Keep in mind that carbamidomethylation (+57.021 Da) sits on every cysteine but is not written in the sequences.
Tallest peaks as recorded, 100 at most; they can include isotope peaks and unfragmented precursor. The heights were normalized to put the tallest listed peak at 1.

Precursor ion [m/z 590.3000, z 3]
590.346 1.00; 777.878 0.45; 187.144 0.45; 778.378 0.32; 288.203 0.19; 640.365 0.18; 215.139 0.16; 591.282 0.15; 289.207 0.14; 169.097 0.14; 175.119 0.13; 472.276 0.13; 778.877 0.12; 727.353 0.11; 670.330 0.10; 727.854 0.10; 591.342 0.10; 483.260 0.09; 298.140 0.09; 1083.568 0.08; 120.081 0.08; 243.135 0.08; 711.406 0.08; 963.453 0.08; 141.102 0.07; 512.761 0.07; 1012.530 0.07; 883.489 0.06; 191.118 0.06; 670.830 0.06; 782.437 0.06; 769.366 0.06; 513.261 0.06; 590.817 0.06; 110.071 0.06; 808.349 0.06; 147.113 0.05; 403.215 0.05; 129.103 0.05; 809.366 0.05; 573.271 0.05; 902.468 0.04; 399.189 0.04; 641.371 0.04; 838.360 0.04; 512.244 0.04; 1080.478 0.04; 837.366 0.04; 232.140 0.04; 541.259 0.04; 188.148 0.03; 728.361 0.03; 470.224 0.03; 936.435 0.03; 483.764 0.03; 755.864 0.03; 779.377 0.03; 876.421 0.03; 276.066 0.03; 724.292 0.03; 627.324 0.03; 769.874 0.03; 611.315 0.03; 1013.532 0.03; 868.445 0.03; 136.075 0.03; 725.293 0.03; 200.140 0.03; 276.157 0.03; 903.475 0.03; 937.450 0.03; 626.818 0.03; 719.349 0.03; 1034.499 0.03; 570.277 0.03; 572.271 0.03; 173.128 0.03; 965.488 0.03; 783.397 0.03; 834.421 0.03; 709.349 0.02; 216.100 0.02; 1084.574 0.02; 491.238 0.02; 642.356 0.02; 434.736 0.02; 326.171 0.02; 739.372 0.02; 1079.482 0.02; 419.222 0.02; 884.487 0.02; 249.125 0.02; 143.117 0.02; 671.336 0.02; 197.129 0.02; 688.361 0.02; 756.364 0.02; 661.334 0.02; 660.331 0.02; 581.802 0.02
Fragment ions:
imm(Y): 136.075
y1: 175.119
a2: 187.144
a2 M+1: 188.148
b2-H2O: 197.129
b2: 215.139
y4: 512.244
y8++: 512.761
y8++ M+1: 513.261
y9++: 570.277
y5: 611.315
y10++: 626.818
y10++ M+1: 627.324
y11-H2O++: 661.334
y11++: 670.330
y11++ M+1: 670.830
y11++ M+2: 671.336
y12++: 727.353
y12++ M+1: 727.854
y12++ M+2: 728.361
y6: 739.372
y13-NH3++: 769.366
y13-NH3++ M+1: 769.874
y13++: 777.878
y13++ M+1: 778.378
y13++ M+2: 778.877
y13++ M+3: 779.377
y14++: 834.421
Assignment: TLTNSLDREQVSSYR 99%
Calculated monoisotopic mass: 1767.8751 Da
Precursor mass error: +1.7 ppm
Share of listed intensity explained: 36%
Bonds covered: 11 of 14
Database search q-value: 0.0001
From protein: Desmoglein 3 (DSG3, E1BM91)
Location: 219-233
Observed mass: 1767.878 Da

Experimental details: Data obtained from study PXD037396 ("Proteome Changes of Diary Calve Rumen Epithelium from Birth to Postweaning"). The material is from Bos taurus. Sample details: strain: Holstein; material: rumen epithelium. Digestion enzyme: trypsin. Spectra were acquired by HCD fragmentation; the instrument was Q Exactive HF.